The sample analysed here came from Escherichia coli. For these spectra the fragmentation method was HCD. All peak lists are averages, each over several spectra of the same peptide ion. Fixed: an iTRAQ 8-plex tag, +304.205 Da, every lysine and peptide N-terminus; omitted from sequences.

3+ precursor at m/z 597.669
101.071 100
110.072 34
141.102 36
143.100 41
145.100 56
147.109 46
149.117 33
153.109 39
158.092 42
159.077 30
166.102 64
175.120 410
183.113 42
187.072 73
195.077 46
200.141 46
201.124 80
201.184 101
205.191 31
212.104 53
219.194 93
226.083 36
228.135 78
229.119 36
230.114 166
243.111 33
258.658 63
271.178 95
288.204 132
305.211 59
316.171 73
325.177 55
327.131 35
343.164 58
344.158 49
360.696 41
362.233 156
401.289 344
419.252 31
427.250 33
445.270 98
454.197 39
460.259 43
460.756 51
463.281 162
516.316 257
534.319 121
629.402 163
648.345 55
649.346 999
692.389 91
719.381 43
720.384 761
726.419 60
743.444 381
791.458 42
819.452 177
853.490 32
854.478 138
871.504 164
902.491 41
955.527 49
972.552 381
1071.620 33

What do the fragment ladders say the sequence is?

With a charge of 3+, the precursor at m/z 597.669 amounts to 1789.985 Da as a neutral molecule.

y ladder, starting at 19.018 for water plus a proton, read from the C-terminus:
y1 175.120: +156.102 = R
y2 288.204: +113.084 = L/I
y3 401.289: +113.085 = L/I
y4 516.316: +115.027 = D
y5 629.402: +113.086 = L/I
y6 743.444: +114.042 = N
y7 871.504: +128.060 = Q
y8 972.552: +101.048 = T
y9 1071.620: +99.068 = V
Remainder from the last y ion to MH+: 719.37 = an unassigned stretch

b ions: N-terminus first, starting mass one proton (1.007):
b1 362.233: +361.226 = G with the terminal +304.21
b2 463.281: +101.048 = T
b3 534.319: +71.038 = A
b4 649.346: +115.027 = D
b5 720.384: +71.038 = A
b6 819.452: +99.068 = V

The sequence assigned to this spectrum is GTADAVTQNLDIIR, and its computed mass is 1789.984 Da. Telling L from I takes more than these masses.

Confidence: 99%
Annotation: 101.071 (imm Q), 158.092 (y1-NH3), 159.077 (AD-CO internal), 175.120 (y1), 183.113 (VT-H2O internal), 187.072 (AD internal), 200.141 (NL-CO internal), 201.124 (VT internal), 212.104 (TQ-H2O internal), 228.135 (NL internal), 229.119 (LD internal), 230.114 (TQ internal), 243.111 (QN internal), 258.658 (y4++), 271.178 (y2-NH3), 288.204 (y2), 305.211 (tag ion), 343.164 (NLD internal), 344.158 (TQN internal), 362.233 (b1), 401.289 (y3), 427.250 (y7-H2O++), 445.270 (b2-H2O), 463.281 (b2), 516.316 (y4), 534.319 (b3), 629.402 (y5), 649.346 (b4), 692.389 (a5), 720.384 (b5), 726.419 (y6-NH3), 743.444 (y6), 791.458 (a6), 819.452 (b6), 853.490 (y7-H2O), 854.478 (y7-NH3), 871.504 (y7), 902.491 (b7-H2O), 955.527 (y8-NH3), 972.552 (y8), 1071.620 (y9)